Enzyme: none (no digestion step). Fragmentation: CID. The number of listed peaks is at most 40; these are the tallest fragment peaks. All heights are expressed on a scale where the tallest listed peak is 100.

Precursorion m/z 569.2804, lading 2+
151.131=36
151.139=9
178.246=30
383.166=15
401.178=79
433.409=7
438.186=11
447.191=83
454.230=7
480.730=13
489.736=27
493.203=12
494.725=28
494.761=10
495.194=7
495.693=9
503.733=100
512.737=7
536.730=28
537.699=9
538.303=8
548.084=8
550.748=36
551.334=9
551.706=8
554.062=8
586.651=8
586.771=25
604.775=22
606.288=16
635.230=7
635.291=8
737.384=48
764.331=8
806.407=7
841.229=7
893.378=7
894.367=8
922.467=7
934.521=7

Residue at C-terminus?
L/I, leucine or isoleucine.

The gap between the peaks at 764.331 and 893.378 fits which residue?
The peaks are 129.047 apart, matching glutamate (E) with residue mass 129.043.

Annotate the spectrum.
737.384: y6 | 401.178: b3 +ERD | 635.291: b5 +PH | 764.331: b6 +E | 893.378: b7 +E | 447.191: b7²⁺ | 503.733: b8²⁺ +I | 383.166: b3-H2O | 438.186: b7-H2O²⁺ | 494.725: b8-H2O²⁺ | 493.203: internal-PHEE | 606.288: internal-PHEEI

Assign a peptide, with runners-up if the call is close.
ERDPHEEIL 98%

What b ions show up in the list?
b3, b5, b6, b7 and b8.

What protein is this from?
Centrin-3 (CETN3, O15182), residues 96 to 104.